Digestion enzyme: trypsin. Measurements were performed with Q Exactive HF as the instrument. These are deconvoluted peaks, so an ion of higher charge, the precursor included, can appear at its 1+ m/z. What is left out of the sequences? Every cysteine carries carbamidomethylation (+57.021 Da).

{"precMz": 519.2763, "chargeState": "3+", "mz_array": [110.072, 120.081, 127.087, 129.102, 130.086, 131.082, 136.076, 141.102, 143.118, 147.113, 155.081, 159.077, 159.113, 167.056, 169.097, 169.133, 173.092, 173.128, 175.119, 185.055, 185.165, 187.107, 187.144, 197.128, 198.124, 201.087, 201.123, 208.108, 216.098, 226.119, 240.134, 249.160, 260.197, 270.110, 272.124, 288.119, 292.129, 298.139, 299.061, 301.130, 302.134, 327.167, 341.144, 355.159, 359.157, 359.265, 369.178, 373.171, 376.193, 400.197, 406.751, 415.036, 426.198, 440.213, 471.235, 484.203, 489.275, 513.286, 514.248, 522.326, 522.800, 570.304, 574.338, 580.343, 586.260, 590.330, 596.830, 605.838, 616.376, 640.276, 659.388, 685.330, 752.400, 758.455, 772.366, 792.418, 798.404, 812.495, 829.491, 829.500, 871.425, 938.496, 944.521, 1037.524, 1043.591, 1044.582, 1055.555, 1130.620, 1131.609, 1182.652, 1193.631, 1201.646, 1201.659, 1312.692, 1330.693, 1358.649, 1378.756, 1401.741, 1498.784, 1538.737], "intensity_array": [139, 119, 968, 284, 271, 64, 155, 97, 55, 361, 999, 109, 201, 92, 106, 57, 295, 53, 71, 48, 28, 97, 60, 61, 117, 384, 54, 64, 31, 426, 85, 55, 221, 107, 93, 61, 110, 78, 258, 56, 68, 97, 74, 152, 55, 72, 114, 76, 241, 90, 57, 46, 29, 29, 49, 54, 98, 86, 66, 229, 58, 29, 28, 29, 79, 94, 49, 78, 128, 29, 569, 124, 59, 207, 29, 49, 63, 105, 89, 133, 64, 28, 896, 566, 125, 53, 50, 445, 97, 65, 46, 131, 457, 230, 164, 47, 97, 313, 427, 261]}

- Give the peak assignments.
  * 147.113 = y(1)
* 260.197 = y(2)
* 359.265 = y(3)
* 522.326 = y(4)
* 659.388 = y(5)
* 758.455 = y(6)
* 829.491 = y(7)
* 944.521 = y(8)
* 1043.591 = y(9)
* 1130.620 = y(10)
* 1201.659 = y(11)
* 1330.693 = y(12)
* 1401.741 = y(13)
* 1498.784 = y(14)
* 155.081 = b(2)
* 226.119 = b(3)
* 355.159 = b(4)
* 426.198 = b(5)
* 129.102 = y(1)-H2O
* 130.086 = y(1)-NH3
* 1312.692 = y(12)-H2O
* 208.108 = b(3)-H2O
* 127.087 = a(2)
* 198.124 = a(3)
* 327.167 = a(4)
* 131.082 = int(AS-CO)
* 141.102 = int(PA-CO)
* 159.077 = int(AS)
* 159.113 = int(SV-CO)
* 169.097 = int(PA)
* 173.092 = int(AE-CO)
* 187.107 = int(SV)
* 201.087 = int(AE)
* 270.110 = int(EAS-H2O)
* 272.124 = int(AEA)
* 288.119 = int(EAS)
* 298.139 = int(PAE)
* 301.130 = int(HY)
* 302.134 = int(SVD)
* 359.157 = int(AEAS)
* 369.178 = int(PAEA)
* 373.171 = int(ASVD)
* 400.197 = int(VHY)
* 471.235 = int(AVHY)
* 110.072 = imm(H)
* 136.076 = imm(Y)

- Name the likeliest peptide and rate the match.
  GPAEASVDAVHYVLK, probability 99%

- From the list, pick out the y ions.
  y1, y2, y3, y4, y5, y6, y7, y8, y9, y10, y11, y12, y13 and y14.

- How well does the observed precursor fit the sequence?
  The calculated m/z equals 519.2753; accordingly, the error equals +1.8 ppm.